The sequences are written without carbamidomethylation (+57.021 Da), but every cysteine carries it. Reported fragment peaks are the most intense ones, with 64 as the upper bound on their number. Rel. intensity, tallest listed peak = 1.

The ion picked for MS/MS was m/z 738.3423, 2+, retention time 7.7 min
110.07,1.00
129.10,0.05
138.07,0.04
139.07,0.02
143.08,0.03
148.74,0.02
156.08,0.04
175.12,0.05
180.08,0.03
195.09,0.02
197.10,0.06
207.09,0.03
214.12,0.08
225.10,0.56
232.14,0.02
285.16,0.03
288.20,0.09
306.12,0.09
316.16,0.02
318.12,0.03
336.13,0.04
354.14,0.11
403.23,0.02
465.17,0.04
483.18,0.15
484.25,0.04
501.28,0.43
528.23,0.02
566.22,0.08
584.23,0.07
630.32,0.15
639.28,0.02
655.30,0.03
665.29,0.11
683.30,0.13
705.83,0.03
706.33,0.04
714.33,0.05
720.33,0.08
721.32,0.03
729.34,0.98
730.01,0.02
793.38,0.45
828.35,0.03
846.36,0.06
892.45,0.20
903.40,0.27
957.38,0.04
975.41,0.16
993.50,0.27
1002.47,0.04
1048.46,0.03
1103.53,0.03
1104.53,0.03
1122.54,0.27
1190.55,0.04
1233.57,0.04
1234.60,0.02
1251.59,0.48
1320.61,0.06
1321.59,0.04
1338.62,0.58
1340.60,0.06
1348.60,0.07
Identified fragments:
mz,ion
175.12,y1 +R
232.14,y2 +G
501.28,y5 +PAT
630.32,y6 +E
793.38,y7 +Y
892.45,y8 +V
993.50,y9 +T
1122.54,y10 +E
1251.59,y11 +E
1338.62,y12 +S
225.10,b2 +HS
354.14,b3 +E
483.18,b4 +E
584.23,b5 +T
683.30,b6 +V
846.36,b7 +Y
975.41,b8 +E
316.16,y3-NH3
484.25,y5-NH3
1104.53,y10-H2O
1233.57,y11-H2O
1320.61,y12-H2O
1321.59,y12-NH3
207.09,b2-H2O
336.13,b3-H2O
465.17,b4-H2O
566.22,b5-H2O
665.29,b6-H2O
828.35,b7-H2O
197.10,a2
655.30,a6
729.34,prec-H2O++
110.07,immonium H
Candidates:
1. HSEETVYEPATGR, probability 0.99
Modified residues: none; Mass error: +0.8 ppm; Intensity explained: 82%; Bonds covered: 10 of 12; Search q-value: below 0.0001; Observed mass: 1474.670 Da; Stretches of unproven order: P9-T11

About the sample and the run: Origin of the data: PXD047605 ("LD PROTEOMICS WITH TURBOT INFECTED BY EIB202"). The biological source of the sample is Scophthalmus maximus. The peptides come from proteins digested with trypsin. MS/MS on Q Exactive HF, fragmentation by HCD.